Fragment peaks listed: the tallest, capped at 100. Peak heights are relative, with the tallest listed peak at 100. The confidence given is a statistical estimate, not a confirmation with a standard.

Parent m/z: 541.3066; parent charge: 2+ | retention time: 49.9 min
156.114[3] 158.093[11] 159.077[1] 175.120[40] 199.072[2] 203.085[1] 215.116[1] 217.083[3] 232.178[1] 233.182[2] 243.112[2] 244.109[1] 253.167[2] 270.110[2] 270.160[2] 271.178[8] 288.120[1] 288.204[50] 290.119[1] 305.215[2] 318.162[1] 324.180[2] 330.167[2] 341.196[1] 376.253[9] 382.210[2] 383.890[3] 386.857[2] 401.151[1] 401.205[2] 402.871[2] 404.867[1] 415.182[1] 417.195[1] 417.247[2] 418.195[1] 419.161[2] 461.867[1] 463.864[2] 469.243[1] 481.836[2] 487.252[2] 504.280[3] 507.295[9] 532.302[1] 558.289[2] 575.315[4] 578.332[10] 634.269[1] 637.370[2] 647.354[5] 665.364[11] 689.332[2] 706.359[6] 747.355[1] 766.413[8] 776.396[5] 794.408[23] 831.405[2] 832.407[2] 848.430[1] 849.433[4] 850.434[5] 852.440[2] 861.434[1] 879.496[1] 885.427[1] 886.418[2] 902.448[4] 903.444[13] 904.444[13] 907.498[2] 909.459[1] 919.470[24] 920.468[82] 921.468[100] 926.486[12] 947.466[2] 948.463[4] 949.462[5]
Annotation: 175.12 [y1 +R]; 288.20 [y2 +L]; 417.25 [y3 +E]; 504.28 [y4 +S]; 575.32 [y5 +A]; 706.36 [y6 +M]; 376.25 [b1 +(tmtpro)-A]; 507.30 [b2 +M]; 578.33 [b3 +A]; 665.36 [b4 +S]; 794.41 [b5 +E]; 907.50 [b6 +L]; 158.09 [y1-NH3]; 271.18 [y2-NH3]; 487.25 [y4-NH3]; 558.29 [y5-NH3]; 689.33 [y6-NH3]; 647.35 [b4-H2O]; 776.40 [b5-H2O]; 637.37 [a4]; 766.41 [a5]; 879.50 [a6]; 532.30 [precursor-H2O^2]; 270.11 [int. ASE-H2O]; 288.12 [int. ASE]; 290.12 [int. MAS]; 330.17 [int. SEL]; 401.21 [int. ASEL]; 419.16 [int. MASE]; 305.22 [intact tag]
Rank 1: (tmtpro)-AMASELR (99%)
Formula: C39[13C]7H81N11[15N]2O14S | Share of listed intensity explained: 41% | Backbone bonds with an ion: 6 of 6 | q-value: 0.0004 | Organism: Mus musculus

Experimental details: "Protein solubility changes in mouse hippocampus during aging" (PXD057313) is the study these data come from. The biological material was derived from Mus musculus. Conditions of this sample: run type: fraction series; material: hippocampus; fraction: 34. Proteins were subjected to digestion with trypsin. Note that the data were acquired on Orbitrap Exploris 480 with HCD fragmentation.